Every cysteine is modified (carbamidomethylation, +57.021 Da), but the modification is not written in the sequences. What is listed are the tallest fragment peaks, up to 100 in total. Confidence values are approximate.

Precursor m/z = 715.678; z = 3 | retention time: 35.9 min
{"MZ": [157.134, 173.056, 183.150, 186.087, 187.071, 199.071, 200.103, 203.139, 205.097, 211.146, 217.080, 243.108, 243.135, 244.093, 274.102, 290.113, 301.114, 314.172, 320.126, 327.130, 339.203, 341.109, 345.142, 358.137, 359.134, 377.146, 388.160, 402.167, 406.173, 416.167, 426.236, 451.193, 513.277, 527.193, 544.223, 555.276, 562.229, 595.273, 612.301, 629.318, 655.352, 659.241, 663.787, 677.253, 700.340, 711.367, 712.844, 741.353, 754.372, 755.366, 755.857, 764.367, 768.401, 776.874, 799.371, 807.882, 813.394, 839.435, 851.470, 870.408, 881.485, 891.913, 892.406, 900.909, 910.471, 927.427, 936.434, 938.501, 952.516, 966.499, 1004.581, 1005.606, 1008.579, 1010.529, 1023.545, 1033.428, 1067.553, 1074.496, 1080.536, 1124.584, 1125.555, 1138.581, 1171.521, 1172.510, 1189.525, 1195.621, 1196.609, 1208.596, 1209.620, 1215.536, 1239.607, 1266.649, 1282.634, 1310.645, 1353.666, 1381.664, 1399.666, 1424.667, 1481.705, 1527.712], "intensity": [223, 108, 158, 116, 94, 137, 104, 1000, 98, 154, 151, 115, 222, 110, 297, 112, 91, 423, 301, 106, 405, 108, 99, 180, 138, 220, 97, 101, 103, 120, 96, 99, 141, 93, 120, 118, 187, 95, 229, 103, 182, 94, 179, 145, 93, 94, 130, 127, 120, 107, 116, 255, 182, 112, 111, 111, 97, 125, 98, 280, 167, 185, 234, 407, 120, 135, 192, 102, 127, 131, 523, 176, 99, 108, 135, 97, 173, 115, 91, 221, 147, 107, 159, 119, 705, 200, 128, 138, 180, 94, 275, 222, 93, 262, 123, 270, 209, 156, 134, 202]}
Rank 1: DGFGGQDGGELRPLQSEGAAAL
Est. probability: 0.99
Also possible: -
Bonds covered: 13 of 21
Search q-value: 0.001
Cleavage: one end was not made by the enzyme
Residues whose order the peaks leave open: D1-G2, G5-Q6, G8-L11, P13-L14, E17-G18, A21-L22
Fragment assignments: 203.14: y2+, 173.06: b2+, 320.13: b3+, 377.15: b4+, 562.23: b6+, 677.25: b7+, 1033.43: b11+, 1189.53: b12+, 595.27: b12++, 1399.67: b14+, 700.34: b14++, 1527.71: b15+, 764.37: b15++, 807.88: b16++, 900.91: b18++, 936.43: b19++, 938.50: y10-H2O+, 359.13: b4-H2O+, 544.22: b6-H2O+, 659.24: b7-H2O+, 1171.52: b12-H2O+, 1172.51: b12-NH3+, 1381.66: b14-H2O+, 755.37: b15-H2O++, 755.86: b15-NH3++, 799.37: b16-NH3++, 891.91: b18-H2O++, 892.41: b18-NH3++, 927.43: b19-H2O++, 200.10: int(GAA), 243.11: int(GGQ), 244.09: int(GGE), 301.11: int(GQD), 327.13: int(QSE-H2O), 339.20: int(PLQ), 345.14: int(QSE), 358.14: int(GGQD), 402.17: int(QSEG), 426.24: int(PLQS), 555.28: int(PLQSE), 612.30: int(PLQSEG)

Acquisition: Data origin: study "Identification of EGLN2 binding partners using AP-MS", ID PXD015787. This one is from Homo sapiens. Conditions of this sample: material: cell lysate GST pull-down; extract: GST affinity purification, tryptic peptides. Peptides were generated by digestion with trypsin. The instrument was Q Exactive, and the fragmentation method was HCD.